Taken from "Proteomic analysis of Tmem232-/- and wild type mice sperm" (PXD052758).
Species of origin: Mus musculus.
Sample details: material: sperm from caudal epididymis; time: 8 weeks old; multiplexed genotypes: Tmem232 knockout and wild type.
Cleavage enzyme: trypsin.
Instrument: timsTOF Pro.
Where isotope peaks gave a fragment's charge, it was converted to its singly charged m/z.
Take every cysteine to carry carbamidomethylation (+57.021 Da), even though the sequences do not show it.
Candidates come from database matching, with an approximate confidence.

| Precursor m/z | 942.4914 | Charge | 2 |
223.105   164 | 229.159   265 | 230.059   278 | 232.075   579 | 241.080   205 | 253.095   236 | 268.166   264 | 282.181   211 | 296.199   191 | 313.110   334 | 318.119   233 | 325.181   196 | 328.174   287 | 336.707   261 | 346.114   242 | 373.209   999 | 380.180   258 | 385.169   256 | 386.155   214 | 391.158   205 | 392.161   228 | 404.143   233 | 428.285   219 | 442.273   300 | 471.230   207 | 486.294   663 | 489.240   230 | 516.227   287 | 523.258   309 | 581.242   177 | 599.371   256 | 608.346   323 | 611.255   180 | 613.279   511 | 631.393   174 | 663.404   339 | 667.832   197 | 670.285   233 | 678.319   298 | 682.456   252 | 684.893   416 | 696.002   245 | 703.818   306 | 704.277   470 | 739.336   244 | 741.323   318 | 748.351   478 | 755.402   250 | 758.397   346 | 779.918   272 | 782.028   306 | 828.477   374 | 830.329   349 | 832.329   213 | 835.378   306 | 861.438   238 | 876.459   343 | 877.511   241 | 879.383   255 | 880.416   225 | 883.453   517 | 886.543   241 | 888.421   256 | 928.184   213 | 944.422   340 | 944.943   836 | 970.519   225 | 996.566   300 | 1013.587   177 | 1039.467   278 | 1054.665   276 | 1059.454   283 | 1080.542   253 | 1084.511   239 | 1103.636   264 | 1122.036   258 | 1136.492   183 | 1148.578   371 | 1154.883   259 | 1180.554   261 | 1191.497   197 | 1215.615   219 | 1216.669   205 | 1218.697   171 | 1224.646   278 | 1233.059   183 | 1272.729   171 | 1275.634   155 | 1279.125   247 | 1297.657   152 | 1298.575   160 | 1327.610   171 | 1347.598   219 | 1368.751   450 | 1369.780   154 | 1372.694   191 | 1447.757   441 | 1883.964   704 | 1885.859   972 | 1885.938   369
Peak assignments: 373.209: y3 +PEK, 486.294: y4 +L, 599.371: y5 +L, 828.477: y7 +TQ, 1054.665: y9 +II, 1368.751: y12 +PGC, 684.893: y12^2+, 516.227: b5, 613.279: b6 +P, 670.285: b7 +G, 830.329: b8 +C, 1039.467: b10-NH3, 1883.964: precursor
Potential peptides:
1. GLACNPGCIITQLLPEK, very high, 99%
Elemental formula: C81H138N22O25S2
Theoretical neutral mass: 1882.9645 Da
Bond coverage: 8 of 16
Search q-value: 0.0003
Organism: Mus musculus
Measured neutral mass: 1882.968 Da
Order taken from the database: G1-N5, T11-Q12, P15-K17